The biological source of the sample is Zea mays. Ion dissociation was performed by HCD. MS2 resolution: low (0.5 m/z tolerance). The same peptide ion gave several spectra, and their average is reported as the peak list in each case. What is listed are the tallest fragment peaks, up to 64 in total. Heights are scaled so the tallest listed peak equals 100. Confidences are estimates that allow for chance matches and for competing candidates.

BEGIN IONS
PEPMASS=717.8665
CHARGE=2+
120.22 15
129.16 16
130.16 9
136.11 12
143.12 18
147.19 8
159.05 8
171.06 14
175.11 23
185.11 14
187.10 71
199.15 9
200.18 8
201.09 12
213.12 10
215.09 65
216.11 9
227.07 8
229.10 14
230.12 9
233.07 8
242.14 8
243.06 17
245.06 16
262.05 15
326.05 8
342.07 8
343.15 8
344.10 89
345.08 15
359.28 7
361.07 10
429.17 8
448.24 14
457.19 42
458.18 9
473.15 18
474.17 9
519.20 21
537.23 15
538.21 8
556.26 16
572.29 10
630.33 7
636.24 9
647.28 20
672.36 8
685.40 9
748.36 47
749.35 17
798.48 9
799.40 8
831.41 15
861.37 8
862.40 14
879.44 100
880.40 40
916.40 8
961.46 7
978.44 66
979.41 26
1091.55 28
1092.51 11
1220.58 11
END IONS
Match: DVELVMTQASVSR, 99%
Modified residues: none
Molecular formula: C59H103N17O22S
Monoisotopic mass: 1433.7184 Da
Intensity explained: 68%
Order not shown by the fragments: D1-V2
Fragment matches: {"175.11": "y1", "187.10": "a2", "215.09": "b2", "245.06": "y2-NH3", "262.05": "y2", "326.05": "b3-H2O", "344.10": "b3", "361.07": "y3", "429.17": "a4", "448.24": "y4", "457.19": "b4", "458.18": "b4 iso1", "519.20": "y5", "556.26": "b5", "630.33": "y6-NH3", "647.28": "y6", "748.36": "y7", "749.35": "y7 iso1", "861.37": "y8-H2O", "862.40": "y8-NH3", "879.44": "y8", "880.40": "y8 iso1", "916.40": "b8", "961.46": "y9-NH3", "978.44": "y9", "979.41": "y9 iso1", "1091.55": "y10", "1092.51": "y10 iso1", "1220.58": "y11"}